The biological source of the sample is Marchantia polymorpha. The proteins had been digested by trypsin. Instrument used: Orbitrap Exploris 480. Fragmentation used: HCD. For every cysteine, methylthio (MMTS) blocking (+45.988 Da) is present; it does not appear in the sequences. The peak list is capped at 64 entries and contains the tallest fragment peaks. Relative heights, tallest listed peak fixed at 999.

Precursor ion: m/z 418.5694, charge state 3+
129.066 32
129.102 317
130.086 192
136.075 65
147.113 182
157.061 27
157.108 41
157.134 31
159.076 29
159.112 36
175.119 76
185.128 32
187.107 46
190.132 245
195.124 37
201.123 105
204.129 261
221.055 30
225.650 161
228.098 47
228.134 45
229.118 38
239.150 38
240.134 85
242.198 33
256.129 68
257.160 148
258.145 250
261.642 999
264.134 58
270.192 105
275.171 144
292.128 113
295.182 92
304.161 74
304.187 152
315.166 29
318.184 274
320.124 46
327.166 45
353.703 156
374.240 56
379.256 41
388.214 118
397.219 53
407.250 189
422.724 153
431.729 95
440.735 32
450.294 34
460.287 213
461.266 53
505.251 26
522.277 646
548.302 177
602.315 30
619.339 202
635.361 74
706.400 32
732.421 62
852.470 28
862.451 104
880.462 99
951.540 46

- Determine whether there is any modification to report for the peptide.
  No, there is none to report.

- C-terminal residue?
  K, lysine.

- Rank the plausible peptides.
  RLHDLASSVQK, 99%

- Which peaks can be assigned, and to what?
  129.102: y1-H2O, 130.086: y1-NH3, 147.113: y1, 157.134: int LA-CO, 159.076: int AS, 159.112: int SV-CO, 185.128: int LA, 187.107: int SV, 195.124: b3-H2O²⁺, 201.123: int DL-CO, 204.129: b3²⁺, 228.134: int VQ, 229.118: int DL, 242.198: a2, 257.160: y2-H2O, 258.145: y2-NH3, 261.642: b4²⁺, 270.192: b2, 275.171: y2, 315.166: int SVQ, 318.184: b5²⁺, 353.703: b6²⁺, 374.240: y3, 379.256: a3, 388.214: b7-H2O²⁺, 397.219: b7²⁺, 407.250: b3, 431.729: b8-H2O²⁺, 440.735: b8²⁺, 505.251: b4-NH3, 522.277: b4, 548.302: y5, 602.315: y6-NH3, 619.339: y6, 635.361: b5, 706.400: b6, 732.421: y7, 852.470: a8, 862.451: b8-H2O, 880.462: b8

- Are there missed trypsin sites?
  1, located after R1.

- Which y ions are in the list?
  y1, y2, y3, y5, y6 and y7.

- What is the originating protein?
  START domain-containing protein (AXG93_3818s1050, A0A176VHR0), residues 706 to 716 (shared; other genes: 1).